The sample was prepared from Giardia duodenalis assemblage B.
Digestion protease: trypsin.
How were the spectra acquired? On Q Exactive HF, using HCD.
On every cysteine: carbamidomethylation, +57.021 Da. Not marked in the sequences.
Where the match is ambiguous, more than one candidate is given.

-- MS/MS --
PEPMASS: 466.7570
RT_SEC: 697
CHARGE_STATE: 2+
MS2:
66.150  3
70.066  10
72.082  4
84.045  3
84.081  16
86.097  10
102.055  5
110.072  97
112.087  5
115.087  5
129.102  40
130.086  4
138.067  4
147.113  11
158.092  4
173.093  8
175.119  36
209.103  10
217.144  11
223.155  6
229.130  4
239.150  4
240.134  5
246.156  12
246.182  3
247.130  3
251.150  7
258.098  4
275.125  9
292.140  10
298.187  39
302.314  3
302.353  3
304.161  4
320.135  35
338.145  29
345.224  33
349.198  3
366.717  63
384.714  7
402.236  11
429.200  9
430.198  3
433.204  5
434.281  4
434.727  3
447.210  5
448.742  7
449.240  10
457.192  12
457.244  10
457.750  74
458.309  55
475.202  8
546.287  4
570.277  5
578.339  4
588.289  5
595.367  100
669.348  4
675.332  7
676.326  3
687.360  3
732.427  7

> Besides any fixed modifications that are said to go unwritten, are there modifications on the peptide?
No reportable modification.

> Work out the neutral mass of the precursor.
931.499 Da, the result of (m/z minus 1.00728) times 2.

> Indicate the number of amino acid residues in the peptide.
The peptide has 8 residues.

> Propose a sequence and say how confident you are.
EAHHIVAR 0.99

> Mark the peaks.
175.119 [y1], 246.156 [y2], 345.224 [y3], 458.309 [y4], 595.367 [y5], 298.187 [y5²⁺], 732.427 [y6], 366.717 [y6²⁺], 402.236 [y7²⁺], 338.145 [b3], 475.202 [b4], 588.289 [b5], 687.360 [b6], 158.092 [y1-NH3], 229.130 [y2-NH3], 578.339 [y5-NH3], 320.135 [b3-H2O], 457.192 [b4-H2O], 570.277 [b5-H2O], 669.348 [b6-H2O], 102.055 [a1], 173.093 [a2], 447.210 [a4], 457.750 [parent-H2O²⁺], 209.103 [internal AH], 223.155 [internal HI-CO], 247.130 [internal HH-CO], 251.150 [internal HI], 275.125 [internal HH], 72.082 [imm(V)], 84.045 [imm(E-H2O)], 86.097 [imm(L/I)], 110.072 [imm(H)], 112.087 [imm(R-NH3)]